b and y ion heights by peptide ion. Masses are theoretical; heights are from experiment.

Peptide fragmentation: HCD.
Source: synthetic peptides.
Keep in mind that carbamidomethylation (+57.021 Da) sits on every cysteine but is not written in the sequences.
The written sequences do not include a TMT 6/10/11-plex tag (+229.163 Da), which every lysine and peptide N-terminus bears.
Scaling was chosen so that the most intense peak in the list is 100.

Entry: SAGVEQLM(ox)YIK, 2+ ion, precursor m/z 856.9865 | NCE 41
317.202 = 59 [b1]
376.276 = 100 [y1]
388.239 = 44 [b2]
445.261 = 92 [b3]
489.360 = 39 [y2]
544.329 = 72 [b4]
652.423 = 35 [y3]
673.372 = 89 [b5]
799.459 = 2 [y4]
801.430 = 99 [b6]
914.514 = 38 [b7]
1061.550 = 3 [b8]

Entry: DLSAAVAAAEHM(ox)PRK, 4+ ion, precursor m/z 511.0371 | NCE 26
371.873 = 4 [y7^3]
395.552 = 12 [y8^3]
419.231 = 31 [y9^3]
452.254 = 15 [y10^3]
457.266 = 15 [y5^2]
475.933 = 8 [y11^3]
521.787 = 19 [y6^2]
557.305 = 54 [y7^2]
592.824 = 81 [y8^2]
616.350 = 27 [b4]
628.343 = 100 [y9^2]
677.877 = 15 [y10^2]
687.387 = 73 [b5]
786.456 = 15 [b6]

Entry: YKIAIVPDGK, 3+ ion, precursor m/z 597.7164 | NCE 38
323.192 = 19 [y4^2]
372.726 = 2 [y5^2]
375.749 = 10 [b2^2]
376.276 = 3 [y1]
393.234 = 4 [b1]
432.291 = 22 [b3^2]
433.297 = 50 [y2]
467.810 = 100 [b4^2]
524.352 = 87 [b5^2]
548.324 = 16 [y3]
573.886 = 45 [b6^2]
645.377 = 73 [y4]
679.926 = 5 [b8^2]
699.958 = 3 [y9^2]
744.445 = 11 [y5]
750.491 = 2 [b2]
857.529 = 3 [y6]
863.576 = 2 [b3]
928.567 = 3 [y7]
934.613 = 6 [b4]
1047.697 = 6 [b5]
1146.765 = 3 [b6]

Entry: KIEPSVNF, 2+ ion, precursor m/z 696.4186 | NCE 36
166.086 = 7 [y1]
280.129 = 10 [y2]
379.198 = 1 [y3]
463.807 = 23 [b4^2]
507.323 = 100 [b5^2]
556.858 = 26 [b6^2]
563.282 = 6 [y5]
587.428 = 35 [b1]
613.879 = 41 [b7^2]
700.512 = 15 [b2]
829.555 = 42 [b3]
926.608 = 4 [b4]
1013.640 = 22 [b5]
1112.708 = 6 [b6]
1226.751 = 2 [b7]

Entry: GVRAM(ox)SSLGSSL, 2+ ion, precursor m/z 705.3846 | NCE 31
132.102 = 13 [y1]
219.134 = 68 [y2]
306.166 = 13 [y3]
363.187 = 8 [y4]
386.260 = 6 [b2]
424.237 = 6 [b6^2]
467.753 = 16 [b7^2]
476.271 = 10 [y5]
524.295 = 31 [b8^2]
542.361 = 9 [b3]
552.805 = 26 [b9^2]
563.304 = 4 [y6]
596.321 = 72 [b10^2]
639.837 = 100 [b11^2]
760.434 = 5 [b5]
934.498 = 5 [b7]
1047.582 = 11 [b8]
1104.603 = 9 [b9]
1191.635 = 25 [b10]

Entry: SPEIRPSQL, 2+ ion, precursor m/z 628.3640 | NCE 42
132.102 = 6 [y1]
260.160 = 11 [y2]
317.202 = 100 [b1]
347.193 = 7 [y3]
357.219 = 2 [y6^2]
406.745 = 28 [b5^2]
414.255 = 2 [b2]
444.245 = 29 [y4]
455.271 = 3 [b6^2]
498.787 = 4 [b7^2]
543.298 = 85 [b3]
562.817 = 6 [b8^2]
600.346 = 22 [y5]
656.382 = 20 [b4]
713.430 = 37 [y6]
812.483 = 1 [b5]
842.473 = 3 [y7]
939.526 = 30 [y8]

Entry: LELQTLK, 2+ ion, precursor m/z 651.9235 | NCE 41
343.254 = 53 [b1]
376.276 = 65 [y1]
472.297 = 100 [b2]
489.360 = 28 [y2]
585.381 = 31 [b3]
590.407 = 30 [y3]
713.440 = 32 [b4]
718.466 = 13 [y4]
814.487 = 16 [b5]
831.550 = 13 [y5]
927.571 = 5 [b6]
960.593 = 8 [y6]